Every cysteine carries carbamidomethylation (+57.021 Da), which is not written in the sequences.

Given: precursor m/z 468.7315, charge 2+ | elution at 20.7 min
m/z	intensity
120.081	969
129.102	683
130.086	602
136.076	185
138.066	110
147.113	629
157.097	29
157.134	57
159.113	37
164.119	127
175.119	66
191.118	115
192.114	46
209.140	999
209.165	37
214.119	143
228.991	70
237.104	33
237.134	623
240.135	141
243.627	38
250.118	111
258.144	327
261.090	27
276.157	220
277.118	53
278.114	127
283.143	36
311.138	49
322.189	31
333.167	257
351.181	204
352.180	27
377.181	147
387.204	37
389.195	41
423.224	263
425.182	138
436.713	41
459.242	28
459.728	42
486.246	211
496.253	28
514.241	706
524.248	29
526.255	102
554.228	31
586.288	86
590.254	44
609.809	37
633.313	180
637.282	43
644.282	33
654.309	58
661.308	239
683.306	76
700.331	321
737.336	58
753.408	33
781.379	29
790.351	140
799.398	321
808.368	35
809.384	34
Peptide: HVNYFEK - very strong
Error: -1.8 ppm
Intensity explained: 85%
Backbone bonds with an ion: 6 of 6
Precursor neutral mass: 935.448 Da
Residues whose order the peaks leave open: none
Peak identities:
120.081	969	imm F
129.102	683	y_1-H2O
130.086	602	y_1-NH3
136.076	185	imm Y
138.066	110	?
147.113	629	y_1
157.097	29	?
157.134	57	?
159.113	37	?
164.119	127	?
175.119	66	?
191.118	115	?
192.114	46	?
209.140	999	a_2
209.165	37	?
214.119	143	internal-VN
228.991	70	?
237.104	33	?
237.134	623	b_2
240.135	141	?
243.627	38	?
250.118	111	internal-NY-CO
258.144	327	y_2-H2O
261.090	27	?
276.157	220	y_2
277.118	53	internal-FE
278.114	127	internal-NY
283.143	36	internal-YF-CO
311.138	49	internal-YF
322.189	31	?
333.167	257	b_3-H2O
351.181	204	b_3
352.180	27	?
377.181	147	internal-VNY
387.204	37	?
389.195	41	?
423.224	263	y_3
425.182	138	internal-NYF
436.713	41	?
459.242	28	?
459.728	42	precursor-H2O++
486.246	211	a_4
496.253	28	?
514.241	706	b_4
524.248	29	internal-VNYF
526.255	102	?
554.228	31	internal-NYFE
586.288	86	y_4
590.254	44	?
609.809	37	?
633.313	180	a_5
637.282	43	?
644.282	33	b_5-NH3
654.309	58	?
661.308	239	b_5
683.306	76	y_5-NH3
700.331	321	y_5
737.336	58	?
753.408	33	?
781.379	29	?
790.351	140	b_6
799.398	321	y_6
808.368	35	?
809.384	34	?

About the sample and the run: Experimental condition: organism: Metallosphaera javensis and Candidatus Micrarchaeota ARM-1; material: whole cells; treatment: co-culture with symbiont ARM-1. Digestion protease: trypsin. Note that the data were acquired on Orbitrap Exploris 480 with HCD fragmentation.